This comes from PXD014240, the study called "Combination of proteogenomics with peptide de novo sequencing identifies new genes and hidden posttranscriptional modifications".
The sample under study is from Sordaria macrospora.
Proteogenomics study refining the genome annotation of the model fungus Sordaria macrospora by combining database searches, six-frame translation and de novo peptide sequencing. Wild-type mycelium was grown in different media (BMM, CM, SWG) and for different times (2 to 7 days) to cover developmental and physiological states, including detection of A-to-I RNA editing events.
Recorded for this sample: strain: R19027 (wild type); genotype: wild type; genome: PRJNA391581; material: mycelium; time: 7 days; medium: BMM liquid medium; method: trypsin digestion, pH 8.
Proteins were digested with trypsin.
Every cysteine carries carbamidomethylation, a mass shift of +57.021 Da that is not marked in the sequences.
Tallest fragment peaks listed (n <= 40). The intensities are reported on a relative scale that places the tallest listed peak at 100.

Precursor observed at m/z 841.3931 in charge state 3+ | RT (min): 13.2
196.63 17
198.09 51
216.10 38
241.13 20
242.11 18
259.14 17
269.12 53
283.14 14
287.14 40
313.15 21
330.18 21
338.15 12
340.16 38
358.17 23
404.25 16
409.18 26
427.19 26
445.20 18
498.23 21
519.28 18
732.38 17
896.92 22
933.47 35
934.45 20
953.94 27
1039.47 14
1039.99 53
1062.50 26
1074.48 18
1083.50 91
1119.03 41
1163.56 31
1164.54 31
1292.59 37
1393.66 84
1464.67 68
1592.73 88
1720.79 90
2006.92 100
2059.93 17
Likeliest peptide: AGSAASATNAGAGAATETESNGGVDKEK (confident, 99%)
Modifications: none
Molecular formula: C99H164N32O45
Calculated monoisotopic mass: 2521.1528 Da
Bond coverage: 16 of 27
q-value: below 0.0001
From protein: Apopolysialoglycoprotein (SMACR_05449, A0A8S8ZNN6)
Residues: 620-647
Measured neutral mass: 2521.157 Da
Residues whose order the peaks leave open: A1-S3, T8-A10, G11-A12, G13-A14, S20-N21, G22-V24, K26-K28
Peaks accounted for:
- 198.09: b3-H2O
- 216.10: b3
- 259.14: a4
- 269.12: b4-H2O
- 287.14: b4
- 330.18: a5
- 340.16: b5-H2O
- 358.17: b5
- 404.25: y3
- 427.19: b6-H2O
- 445.20: b6
- 498.23: b7-H2O
- 519.28: y4
- 732.38: y7
- 933.47: y9
- 1039.47: y22²⁺
- 1062.50: y10
- 1074.48: y23-NH3²⁺
- 1163.56: y11
- 1292.59: y12
- 1393.66: y13
- 1464.67: y14
- 1592.73: y16
- 1720.79: y18
- 2006.92: y21
- 2059.93: y22-H2O